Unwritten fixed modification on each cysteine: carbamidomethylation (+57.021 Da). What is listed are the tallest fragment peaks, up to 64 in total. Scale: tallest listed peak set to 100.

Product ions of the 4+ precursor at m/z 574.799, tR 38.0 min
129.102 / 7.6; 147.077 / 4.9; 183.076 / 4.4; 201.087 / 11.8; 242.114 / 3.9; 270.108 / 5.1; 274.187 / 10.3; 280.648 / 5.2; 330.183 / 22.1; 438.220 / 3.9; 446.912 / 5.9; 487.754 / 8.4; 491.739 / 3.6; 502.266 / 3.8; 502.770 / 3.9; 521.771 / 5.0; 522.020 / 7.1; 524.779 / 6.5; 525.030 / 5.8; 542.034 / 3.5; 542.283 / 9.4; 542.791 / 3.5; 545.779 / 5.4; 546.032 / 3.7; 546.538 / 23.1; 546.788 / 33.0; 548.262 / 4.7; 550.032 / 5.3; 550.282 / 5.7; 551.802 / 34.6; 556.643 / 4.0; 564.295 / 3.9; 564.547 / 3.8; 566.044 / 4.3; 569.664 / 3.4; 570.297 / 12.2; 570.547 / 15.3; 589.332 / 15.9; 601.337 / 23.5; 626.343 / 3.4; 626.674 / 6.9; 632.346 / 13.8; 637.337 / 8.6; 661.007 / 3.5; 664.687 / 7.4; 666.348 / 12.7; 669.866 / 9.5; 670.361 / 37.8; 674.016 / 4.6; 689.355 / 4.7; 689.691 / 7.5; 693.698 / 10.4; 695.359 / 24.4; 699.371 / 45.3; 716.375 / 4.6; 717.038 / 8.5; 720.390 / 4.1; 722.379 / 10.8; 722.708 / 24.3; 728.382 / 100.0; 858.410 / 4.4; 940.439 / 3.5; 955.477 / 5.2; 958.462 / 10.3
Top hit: [Acetyl]-ASSNEARVTHVKVSENRDRV [99%]
Elemental formula: C93H158N34O34
Explained intensity: 67%
Bonds covered: 13 of 19
Protein's organism: Trichoplusia ni
Measured neutral mass: 2295.167 Da
Fragment assignments:
- y19+++, 728.382
- y18+++, 699.371
- y17+++, 670.361
- y9++, 551.802
- y19++++ isotope, 546.788
- y10++, 601.337
- y19++++, 546.538
- y5++, 330.183
- y15+++, 589.332
- prec-NH3++++, 570.547
- y16+++, 632.346
- prec-H2O++++, 570.297
- b2, 201.087
- b9, 958.462
- y2, 274.187
- y11++, 669.866
- int. NRDR, 542.283
- y8++, 487.754
- y18++++, 524.779
- y11+++, 446.912
- y18++++ isotope, 525.030
- b3-H2O, 270.108
- b10++, 548.262
- b2-H2O, 183.076
- y7-NH3, 858.410
- y12++, 720.390
- y7++, 438.220
- y9-H2O++, 542.791

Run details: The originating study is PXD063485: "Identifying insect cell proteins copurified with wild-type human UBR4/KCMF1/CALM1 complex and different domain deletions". The biological material was derived from Trichoplusia ni. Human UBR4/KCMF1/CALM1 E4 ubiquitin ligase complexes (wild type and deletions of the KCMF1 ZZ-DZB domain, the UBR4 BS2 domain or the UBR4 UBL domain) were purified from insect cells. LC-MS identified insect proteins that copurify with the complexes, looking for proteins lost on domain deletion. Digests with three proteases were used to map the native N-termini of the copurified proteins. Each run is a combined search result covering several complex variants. Sample details: strain: High Five cells; material: purified recombinant human UBR4/KCMF1/CALM1 complex with copurified insect proteins; extract: HisTrap affinity and size-exclusion purification. The enzyme used for digestion was Asp-N. Fragmentation: HCD; instrument: Orbitrap Exploris 480.